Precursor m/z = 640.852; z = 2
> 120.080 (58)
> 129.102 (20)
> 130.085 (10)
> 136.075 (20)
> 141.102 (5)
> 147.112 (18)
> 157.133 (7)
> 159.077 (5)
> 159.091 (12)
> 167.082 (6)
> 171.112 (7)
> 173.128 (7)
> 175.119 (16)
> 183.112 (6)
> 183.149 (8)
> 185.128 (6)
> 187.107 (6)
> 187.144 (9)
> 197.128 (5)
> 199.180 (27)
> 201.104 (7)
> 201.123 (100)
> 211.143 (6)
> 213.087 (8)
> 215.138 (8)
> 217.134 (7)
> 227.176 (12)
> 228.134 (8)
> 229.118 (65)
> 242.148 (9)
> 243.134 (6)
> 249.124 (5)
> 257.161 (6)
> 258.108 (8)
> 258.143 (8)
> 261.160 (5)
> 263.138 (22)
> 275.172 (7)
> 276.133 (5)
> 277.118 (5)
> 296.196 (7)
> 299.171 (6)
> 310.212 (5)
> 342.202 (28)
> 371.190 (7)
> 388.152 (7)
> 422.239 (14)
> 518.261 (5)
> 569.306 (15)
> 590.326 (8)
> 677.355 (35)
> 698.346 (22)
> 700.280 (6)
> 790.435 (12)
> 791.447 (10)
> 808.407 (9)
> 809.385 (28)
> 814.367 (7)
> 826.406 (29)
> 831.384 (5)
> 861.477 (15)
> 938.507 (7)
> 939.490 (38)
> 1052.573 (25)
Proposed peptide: DILLQEFFQK
Confidence: high
Mods: none
Chemical formula: C61H93N13O17
Matched intensity: 62%
Bonds covered: 8 of 9
Stretches of unproven order: D1-I2
Assignments:
120.080	imm. F
129.102	y1-H2O+
130.085	y1-NH3+
147.112	y1+
199.180	internal IL-CO
201.123	a2+
227.176	internal IL
229.118	b2+
242.148	internal LQ
249.124	internal EF-CO
257.161	y2-H2O+
258.108	internal QE
258.143	y2-NH3+
275.172	y2+
276.133	internal FQ
277.118	internal EF
342.202	b3+
371.190	internal LQE
422.239	y3+
518.261	internal LQEF
569.306	y4+
698.346	y5+
809.385	y6-NH3+
826.406	y6+
939.490	y7+
1052.573	y8+

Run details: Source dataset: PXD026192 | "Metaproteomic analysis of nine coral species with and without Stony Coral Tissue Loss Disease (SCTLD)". Coral skeleton with tissue was lysed in 5% SDS by brushing and tip sonication, then reduced (DTT), alkylated (CAA) and trypsin-digested on micro S-traps; label-free bottom-up LC-MS/MS on an Orbitrap Fusion Lumos. Sample details: organism: Meandrina meandrites; material: coral nubbin (tissue with skeleton). The protease used was trypsin. Analysis was carried out on Orbitrap Fusion Lumos.